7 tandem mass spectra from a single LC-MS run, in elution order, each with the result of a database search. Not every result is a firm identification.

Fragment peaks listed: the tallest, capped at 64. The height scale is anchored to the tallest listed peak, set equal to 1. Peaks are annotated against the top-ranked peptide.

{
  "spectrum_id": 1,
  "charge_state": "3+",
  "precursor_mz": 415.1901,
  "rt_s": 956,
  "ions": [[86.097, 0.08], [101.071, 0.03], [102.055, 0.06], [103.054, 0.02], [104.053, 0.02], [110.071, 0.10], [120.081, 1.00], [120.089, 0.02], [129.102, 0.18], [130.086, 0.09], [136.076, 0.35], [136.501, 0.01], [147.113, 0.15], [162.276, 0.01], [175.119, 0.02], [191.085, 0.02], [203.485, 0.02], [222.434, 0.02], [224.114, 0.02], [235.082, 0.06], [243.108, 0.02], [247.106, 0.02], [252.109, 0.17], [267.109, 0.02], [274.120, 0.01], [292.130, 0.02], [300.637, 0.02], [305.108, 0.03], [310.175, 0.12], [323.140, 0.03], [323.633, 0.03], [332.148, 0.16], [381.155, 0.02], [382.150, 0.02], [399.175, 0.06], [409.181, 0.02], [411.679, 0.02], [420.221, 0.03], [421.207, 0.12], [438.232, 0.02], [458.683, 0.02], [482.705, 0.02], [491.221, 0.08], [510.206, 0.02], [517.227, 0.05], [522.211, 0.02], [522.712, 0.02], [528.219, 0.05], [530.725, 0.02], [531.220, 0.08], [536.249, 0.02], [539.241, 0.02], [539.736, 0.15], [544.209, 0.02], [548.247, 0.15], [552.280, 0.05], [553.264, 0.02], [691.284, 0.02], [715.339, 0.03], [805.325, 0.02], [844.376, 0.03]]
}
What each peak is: 147.113 = y1 | 310.175 = y2 | 438.232 = y3 | 552.280 = y4 | 715.339 = y5 | 844.376 = y6 | 491.221 = y7(2+) | 548.247 = y8(2+) | 399.175 = b3 | 528.219 = b4 | 691.284 = b5 | 805.325 = b6 | 129.102 = y1-18 | 130.086 = y1-17 | 420.221 = y3-18 | 421.207 = y3-17 | 482.705 = y7-17(2+) | 539.241 = y8-18(2+) | 539.736 = y8-17(2+) | 382.150 = b3-17 | 191.085 = b3-18(2+) | 510.206 = b4-18 | 458.683 = b7-17(2+) | 409.181 = precursor-17(3+) | 224.114 = internal NH-28 | 243.108 = internal NQ | 252.109 = internal NH | 267.109 = internal HE | 292.130 = internal QY | 101.071 = Q immonium | 102.055 = E immonium | 110.071 = H immonium | 120.081 = F immonium | 136.076 = Y immonium
Call: FNHEYNQYK via the M+1 peak
ID confidence: very high
Calculated mass: 1241.5465 Da | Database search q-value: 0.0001 | Observed mass: 1242.548 Da (M+1 peak) | Order not fixed by the main ion series: none

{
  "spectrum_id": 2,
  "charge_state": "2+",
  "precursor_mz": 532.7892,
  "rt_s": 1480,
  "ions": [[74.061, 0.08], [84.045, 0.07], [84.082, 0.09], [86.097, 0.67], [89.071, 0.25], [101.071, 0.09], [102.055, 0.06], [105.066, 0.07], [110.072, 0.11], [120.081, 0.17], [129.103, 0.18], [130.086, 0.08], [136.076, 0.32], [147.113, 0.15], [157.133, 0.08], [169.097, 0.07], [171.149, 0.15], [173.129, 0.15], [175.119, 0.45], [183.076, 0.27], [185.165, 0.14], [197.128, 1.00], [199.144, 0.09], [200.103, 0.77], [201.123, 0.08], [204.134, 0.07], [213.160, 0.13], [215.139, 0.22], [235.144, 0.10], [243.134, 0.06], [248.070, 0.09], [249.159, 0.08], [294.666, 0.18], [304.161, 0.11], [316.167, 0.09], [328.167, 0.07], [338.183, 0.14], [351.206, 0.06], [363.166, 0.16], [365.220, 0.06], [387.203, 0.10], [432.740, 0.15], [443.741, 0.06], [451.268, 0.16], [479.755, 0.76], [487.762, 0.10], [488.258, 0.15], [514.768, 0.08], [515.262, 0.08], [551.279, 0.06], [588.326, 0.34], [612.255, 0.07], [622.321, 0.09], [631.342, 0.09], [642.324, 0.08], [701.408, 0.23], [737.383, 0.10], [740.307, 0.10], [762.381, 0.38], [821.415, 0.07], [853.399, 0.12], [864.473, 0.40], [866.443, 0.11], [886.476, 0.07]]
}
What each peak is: 175.119 = y1 | 338.183 = y2 | 451.268 = y3 | 588.326 = y4 | 294.666 = y4(2+) | 701.408 = y5 | 351.206 = y5(2+) | 864.473 = y6 | 432.740 = y6(2+) | 200.103 = b2 | 363.166 = b3 | 488.258 = y7-17(2+) | 183.076 = b2-17 | 84.045 = Q-17 immonium | 86.097 = L/I immonium | 101.071 = Q immonium | 110.072 = H immonium | 136.076 = Y immonium
Call: AQYLHLYR via the M+1 peak
ID confidence: very high
Calculated mass: 1062.5611 Da | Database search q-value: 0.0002 | Observed mass: 1063.564 Da (M+1 peak) | Order not fixed by the main ion series: A1-Q2

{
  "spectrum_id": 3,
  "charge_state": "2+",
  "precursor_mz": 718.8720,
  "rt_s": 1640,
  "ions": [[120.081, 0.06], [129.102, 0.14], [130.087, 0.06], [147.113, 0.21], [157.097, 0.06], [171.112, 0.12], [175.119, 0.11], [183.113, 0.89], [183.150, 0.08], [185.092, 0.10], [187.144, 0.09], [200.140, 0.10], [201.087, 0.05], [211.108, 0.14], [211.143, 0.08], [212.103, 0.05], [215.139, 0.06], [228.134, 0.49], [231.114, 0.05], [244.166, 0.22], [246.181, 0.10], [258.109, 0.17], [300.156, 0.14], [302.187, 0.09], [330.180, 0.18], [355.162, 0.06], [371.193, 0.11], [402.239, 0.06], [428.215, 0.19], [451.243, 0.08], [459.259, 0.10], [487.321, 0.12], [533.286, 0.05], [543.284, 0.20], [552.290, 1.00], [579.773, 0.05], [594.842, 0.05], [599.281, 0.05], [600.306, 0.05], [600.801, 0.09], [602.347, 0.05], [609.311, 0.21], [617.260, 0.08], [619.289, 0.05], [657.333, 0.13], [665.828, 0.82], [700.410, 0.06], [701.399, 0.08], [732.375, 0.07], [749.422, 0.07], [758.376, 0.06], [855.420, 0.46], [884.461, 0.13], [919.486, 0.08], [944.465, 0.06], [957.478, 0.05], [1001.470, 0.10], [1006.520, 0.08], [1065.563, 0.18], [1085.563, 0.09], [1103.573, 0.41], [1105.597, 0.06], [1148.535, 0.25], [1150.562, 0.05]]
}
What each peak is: 147.113 = y1 | 758.376 = y7 | 855.420 = y8 | 428.215 = y8(2+) | 1065.563 = y10 | 533.286 = y10(2+) | 171.112 = b2 | 300.156 = b3 | 371.193 = b4 | 129.102 = y1-18 | 130.087 = y1-17
Call: IGEAPLPPQDAAEK via the M+1 peak
ID confidence: moderate
Observed mass: 1435.729 Da (M+1 peak)

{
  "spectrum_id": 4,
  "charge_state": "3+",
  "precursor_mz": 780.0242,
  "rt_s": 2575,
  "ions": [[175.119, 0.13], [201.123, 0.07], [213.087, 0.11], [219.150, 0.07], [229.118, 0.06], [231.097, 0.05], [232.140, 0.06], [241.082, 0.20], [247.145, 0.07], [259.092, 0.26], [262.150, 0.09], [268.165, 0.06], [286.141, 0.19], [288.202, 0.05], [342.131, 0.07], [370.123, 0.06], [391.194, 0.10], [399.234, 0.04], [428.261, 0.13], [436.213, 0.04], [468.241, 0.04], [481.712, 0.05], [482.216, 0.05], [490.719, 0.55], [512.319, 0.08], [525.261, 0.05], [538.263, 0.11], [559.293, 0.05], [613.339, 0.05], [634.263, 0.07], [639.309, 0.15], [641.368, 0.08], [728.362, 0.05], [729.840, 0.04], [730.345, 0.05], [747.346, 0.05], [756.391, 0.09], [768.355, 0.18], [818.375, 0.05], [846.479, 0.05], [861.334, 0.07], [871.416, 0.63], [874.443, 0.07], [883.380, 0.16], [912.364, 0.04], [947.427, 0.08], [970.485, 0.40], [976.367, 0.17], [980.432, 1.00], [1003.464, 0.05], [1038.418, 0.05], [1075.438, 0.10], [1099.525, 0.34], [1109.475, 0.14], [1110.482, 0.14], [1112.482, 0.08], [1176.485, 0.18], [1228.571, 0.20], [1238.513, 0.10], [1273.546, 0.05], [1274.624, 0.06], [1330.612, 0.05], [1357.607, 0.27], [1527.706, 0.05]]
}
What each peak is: 175.119 = y1 | 391.194 = y3 | 538.263 = y4 | 639.309 = y5 | 768.355 = y6 | 883.380 = y7 | 980.432 = y8 | 490.719 = y8(2+) | 1109.475 = y9 | 1238.513 = y10 | 399.234 = b3 | 512.319 = b4 | 641.368 = b5 | 756.391 = b6 | 871.416 = b7 | 436.213 = b7(2+) | 970.485 = b8 | 1099.525 = b9 | 1228.571 = b10 | 1357.607 = b11 | 481.712 = y8-18(2+) | 201.123 = internal VE-28 | 213.087 = internal PD | 229.118 = internal VE | 231.097 = internal ET | 241.082 = internal EE-18 | 259.092 = internal EE | 342.131 = internal EPD | 482.216 = y8-18(2+)+i | 1110.482 = y9+i
Call: RLEIEDDVEEEPDETFSER via the M+1 peak
ID confidence: high
Calculated mass: 2336.0292 Da | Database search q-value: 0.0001 | Observed mass: 2337.051 Da (M+1 peak) | Order not fixed by the main ion series: R1-E3, S17-E18

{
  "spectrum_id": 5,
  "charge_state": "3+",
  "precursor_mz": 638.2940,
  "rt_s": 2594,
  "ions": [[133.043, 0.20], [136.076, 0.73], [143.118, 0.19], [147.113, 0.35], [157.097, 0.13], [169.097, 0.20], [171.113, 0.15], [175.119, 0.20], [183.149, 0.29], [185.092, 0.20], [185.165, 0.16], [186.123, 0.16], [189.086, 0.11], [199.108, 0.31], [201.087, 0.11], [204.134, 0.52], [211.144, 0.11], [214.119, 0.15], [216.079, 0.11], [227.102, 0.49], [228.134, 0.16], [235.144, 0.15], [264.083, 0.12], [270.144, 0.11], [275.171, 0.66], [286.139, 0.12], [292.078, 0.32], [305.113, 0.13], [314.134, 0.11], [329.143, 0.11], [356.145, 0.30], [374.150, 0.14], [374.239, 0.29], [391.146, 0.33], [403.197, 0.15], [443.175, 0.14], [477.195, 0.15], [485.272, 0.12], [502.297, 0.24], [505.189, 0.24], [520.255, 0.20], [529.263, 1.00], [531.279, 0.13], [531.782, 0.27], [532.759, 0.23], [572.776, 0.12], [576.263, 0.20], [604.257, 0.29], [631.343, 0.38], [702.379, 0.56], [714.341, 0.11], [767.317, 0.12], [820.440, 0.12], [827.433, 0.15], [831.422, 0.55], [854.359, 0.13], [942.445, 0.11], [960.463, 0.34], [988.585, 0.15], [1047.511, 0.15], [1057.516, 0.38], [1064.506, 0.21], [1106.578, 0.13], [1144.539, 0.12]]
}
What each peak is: 147.113 = y1 | 204.134 = y2 | 275.171 = y3 | 374.239 = y4 | 502.297 = y5 | 631.343 = y6 | 702.379 = y7 | 831.422 = y8 | 960.463 = y9 | 1057.516 = y10 | 529.263 = y10(2+) | 1144.539 = y11 | 572.776 = y11(2+) | 214.119 = b3 | 374.150 = b4 | 505.189 = b5 | 604.257 = b6 | 767.317 = b7 | 854.359 = b8 | 485.272 = y5-17 | 942.445 = y9-18 | 520.255 = y10-18(2+) | 186.123 = a3 | 477.195 = a5 | 576.263 = a6 | 143.118 = internal VA-28 | 157.097 = internal GV | 171.113 = internal VA | 185.092 = internal SP | 199.108 = internal PE-28 | 201.087 = internal EA | 227.102 = internal PE | 228.134 = internal QV | 264.083 = internal C[+57.0215]M-28 | 292.078 = internal C[+57.0215]M | 314.134 = internal SPE | 329.143 = internal AEQ | 356.145 = internal PEE | 391.146 = internal VC[+57.0215]M | 443.175 = internal SPEE | 133.043 = C(cam) immonium | 136.076 = Y immonium
Call: GGVC[+57.0215]MVYSPEEAEQVAGK via the M+2 peak
ID confidence: very high
Calculated mass: 1909.8550 Da | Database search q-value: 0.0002 | Observed mass: 1911.860 Da (M+2 peak) | Order not fixed by the main ion series: G1-V3

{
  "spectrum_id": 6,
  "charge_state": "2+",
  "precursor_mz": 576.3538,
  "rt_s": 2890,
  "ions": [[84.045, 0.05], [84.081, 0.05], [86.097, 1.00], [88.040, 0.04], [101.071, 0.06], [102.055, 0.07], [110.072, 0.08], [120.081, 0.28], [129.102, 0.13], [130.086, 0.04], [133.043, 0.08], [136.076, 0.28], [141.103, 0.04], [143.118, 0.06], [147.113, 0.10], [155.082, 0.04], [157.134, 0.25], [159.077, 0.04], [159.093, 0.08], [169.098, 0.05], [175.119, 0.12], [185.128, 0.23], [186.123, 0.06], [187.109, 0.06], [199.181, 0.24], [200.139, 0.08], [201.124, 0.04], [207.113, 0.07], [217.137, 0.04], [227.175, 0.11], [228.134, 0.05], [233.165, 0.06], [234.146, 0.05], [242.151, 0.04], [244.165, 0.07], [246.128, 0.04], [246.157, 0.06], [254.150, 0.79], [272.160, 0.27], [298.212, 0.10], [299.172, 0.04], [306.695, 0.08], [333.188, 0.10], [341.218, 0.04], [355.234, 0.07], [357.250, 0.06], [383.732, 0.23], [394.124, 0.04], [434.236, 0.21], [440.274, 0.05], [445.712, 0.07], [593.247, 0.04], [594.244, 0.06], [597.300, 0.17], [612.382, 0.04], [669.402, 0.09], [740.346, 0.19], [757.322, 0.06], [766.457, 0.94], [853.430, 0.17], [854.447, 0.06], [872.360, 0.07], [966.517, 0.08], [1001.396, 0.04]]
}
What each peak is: 175.119 = y1 | 612.382 = y6 | 306.695 = y6(2+) | 669.402 = y7 | 766.457 = y8 | 383.732 = y8(2+) | 440.274 = y9(2+) | 159.077 = b2 | 272.160 = b3 | 254.150 = b3-18 | 244.165 = a3 | 155.082 = internal PG | 157.134 = internal AL-28 | 185.128 = internal AL | 199.181 = internal LL-28 | 227.175 = internal LL | 242.151 = internal GAL | 341.218 = internal GALV | 86.097 = L/I immonium
Call: GTLLPGPGALVR via the M+1 peak
ID confidence: very high
Calculated mass: 1149.6870 Da | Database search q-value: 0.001 | Observed mass: 1150.693 Da (M+1 peak) | Order not fixed by the main ion series: G1-T2, P7-V11

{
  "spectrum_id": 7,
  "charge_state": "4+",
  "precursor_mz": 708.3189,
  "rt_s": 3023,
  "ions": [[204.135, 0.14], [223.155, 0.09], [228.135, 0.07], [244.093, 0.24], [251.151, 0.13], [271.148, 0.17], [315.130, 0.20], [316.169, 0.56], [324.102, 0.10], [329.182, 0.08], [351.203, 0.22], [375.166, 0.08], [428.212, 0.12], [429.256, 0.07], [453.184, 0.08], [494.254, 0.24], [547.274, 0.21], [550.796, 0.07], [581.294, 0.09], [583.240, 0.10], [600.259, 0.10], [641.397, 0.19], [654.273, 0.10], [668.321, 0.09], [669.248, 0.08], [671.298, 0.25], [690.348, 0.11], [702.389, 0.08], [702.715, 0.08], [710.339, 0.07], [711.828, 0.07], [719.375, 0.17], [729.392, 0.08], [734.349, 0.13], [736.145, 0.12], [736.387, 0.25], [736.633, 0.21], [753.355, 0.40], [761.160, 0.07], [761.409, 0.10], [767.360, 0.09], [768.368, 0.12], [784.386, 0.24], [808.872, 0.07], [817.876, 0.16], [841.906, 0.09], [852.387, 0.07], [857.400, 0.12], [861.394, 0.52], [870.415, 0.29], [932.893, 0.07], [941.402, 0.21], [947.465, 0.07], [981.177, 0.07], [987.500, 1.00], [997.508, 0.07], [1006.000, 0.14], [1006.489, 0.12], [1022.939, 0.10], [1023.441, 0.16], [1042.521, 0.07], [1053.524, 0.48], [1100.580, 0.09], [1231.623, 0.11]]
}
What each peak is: 204.135 = y2 | 351.203 = y3 | 581.294 = y5 | 710.339 = y6 | 857.400 = y7 | 1053.524 = y9 | 753.355 = y14(2+) | 817.876 = y15(2+) | 861.394 = y16(2+) | 941.402 = y17(2+) | 1022.939 = y18(2+) | 244.093 = b3 | 600.259 = b6 | 671.298 = b7 | 784.386 = b8 | 808.872 = y15-18(2+) | 852.387 = y16-18(2+) | 932.893 = y17-17(2+) | 583.240 = b6-17 | 654.273 = b7-17 | 767.360 = b8-17 | 315.130 = internal NEA | 428.212 = internal INEA | 768.368 = b8-17+i | 1023.441 = y18(2+)+i
Call: AGDINEAIYC[+57.0215]SEGNSGHPVFETEFGK via the M+2 peak
ID confidence: very high
Calculated mass: 2827.2395 Da | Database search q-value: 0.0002 | Observed mass: 2829.246 Da (M+2 peak) | Order not fixed by the main ion series: A1-D3, I4-E6, G13-H17, P18-V19, T22-E23, G25-K26

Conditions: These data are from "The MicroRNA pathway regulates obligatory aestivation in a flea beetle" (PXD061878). Sample: Psylliodes chrysocephalus. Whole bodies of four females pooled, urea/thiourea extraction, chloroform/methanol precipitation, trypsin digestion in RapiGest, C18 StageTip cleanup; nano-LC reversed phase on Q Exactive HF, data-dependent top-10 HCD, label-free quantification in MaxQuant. Sample details: material: whole body, adult females (pool of 4). Proteins were subjected to digestion with trypsin. Tandem mass spectra were obtained by HCD.